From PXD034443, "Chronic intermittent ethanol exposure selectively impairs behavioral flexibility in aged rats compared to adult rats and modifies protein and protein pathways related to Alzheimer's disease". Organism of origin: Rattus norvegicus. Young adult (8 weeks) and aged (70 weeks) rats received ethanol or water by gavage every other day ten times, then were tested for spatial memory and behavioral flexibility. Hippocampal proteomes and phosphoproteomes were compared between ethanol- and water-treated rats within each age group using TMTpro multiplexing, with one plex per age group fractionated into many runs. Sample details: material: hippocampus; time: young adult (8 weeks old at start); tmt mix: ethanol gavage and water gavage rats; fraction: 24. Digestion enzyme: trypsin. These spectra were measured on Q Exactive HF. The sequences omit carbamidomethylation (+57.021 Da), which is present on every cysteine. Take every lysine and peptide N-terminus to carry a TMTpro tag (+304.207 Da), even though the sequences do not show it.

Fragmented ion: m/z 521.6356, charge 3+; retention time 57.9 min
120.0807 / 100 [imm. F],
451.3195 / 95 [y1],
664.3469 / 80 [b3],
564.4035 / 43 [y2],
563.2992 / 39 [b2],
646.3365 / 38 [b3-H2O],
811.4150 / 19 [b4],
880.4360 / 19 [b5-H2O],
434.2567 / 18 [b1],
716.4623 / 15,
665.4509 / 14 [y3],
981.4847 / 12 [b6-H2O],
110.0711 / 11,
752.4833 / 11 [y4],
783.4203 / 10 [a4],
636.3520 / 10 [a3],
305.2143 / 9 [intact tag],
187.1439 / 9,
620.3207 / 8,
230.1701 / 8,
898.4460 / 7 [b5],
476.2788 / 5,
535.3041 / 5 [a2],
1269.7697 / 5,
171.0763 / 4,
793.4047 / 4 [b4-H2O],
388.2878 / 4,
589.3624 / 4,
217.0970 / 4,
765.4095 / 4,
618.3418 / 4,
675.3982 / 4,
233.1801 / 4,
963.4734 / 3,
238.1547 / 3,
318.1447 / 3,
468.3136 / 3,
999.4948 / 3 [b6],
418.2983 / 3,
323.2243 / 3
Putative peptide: EETFSTLK
How sure: 99%
Modifications: only the fixed ones; Share of listed intensity explained: 83%; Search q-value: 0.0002; Measured neutral mass: 1561.885 Da; Stretches of unproven order: none